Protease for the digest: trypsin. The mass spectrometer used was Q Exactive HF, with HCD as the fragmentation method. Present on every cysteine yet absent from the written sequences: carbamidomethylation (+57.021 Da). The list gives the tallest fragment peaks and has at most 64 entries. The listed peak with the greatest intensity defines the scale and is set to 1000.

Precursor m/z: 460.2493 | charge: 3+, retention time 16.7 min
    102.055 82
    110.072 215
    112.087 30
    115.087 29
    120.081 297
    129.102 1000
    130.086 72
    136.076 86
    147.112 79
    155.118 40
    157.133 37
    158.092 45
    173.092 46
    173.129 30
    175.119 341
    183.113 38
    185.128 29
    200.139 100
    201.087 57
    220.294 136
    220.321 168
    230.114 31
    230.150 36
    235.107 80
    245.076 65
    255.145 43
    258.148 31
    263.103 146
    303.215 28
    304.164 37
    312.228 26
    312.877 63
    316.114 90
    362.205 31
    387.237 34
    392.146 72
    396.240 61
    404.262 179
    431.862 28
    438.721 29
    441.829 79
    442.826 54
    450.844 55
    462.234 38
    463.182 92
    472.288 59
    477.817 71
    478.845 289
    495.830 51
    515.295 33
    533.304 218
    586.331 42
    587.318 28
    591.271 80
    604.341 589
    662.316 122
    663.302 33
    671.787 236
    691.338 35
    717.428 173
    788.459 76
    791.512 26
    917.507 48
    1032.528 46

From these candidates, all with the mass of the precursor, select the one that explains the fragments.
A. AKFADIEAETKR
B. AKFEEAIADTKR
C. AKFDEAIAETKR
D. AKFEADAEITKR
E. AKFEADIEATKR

Candidate C, AKFDEAIAETKR. Compare the matched b and y ions: 7 for A, 5 for B, 13 for C, 7 for D and 8 for E.

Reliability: high, 98%
Ion assignments: {"E immonium": 102.06, "R-NH3 immonium": 112.09, "F immonium": 120.08, "y1-NH3": 158.09, "y1": 175.12, "b2-NH3": 183.11, "b2": 200.14, "y4-H2O(2+)": 258.15, "y2": 303.22, "int. DEA": 316.11, "y3-NH3": 387.24, "int. FDE": 392.15, "y3": 404.26, "b4": 462.23, "int. FDEA": 463.18, "y4-H2O": 515.30, "y4": 533.30, "y5-H2O": 586.33, "y5-NH3": 587.32, "b5": 591.27, "y5": 604.34, "b6": 662.32, "y6": 717.43, "y7": 788.46, "y8": 917.51, "y9": 1032.53}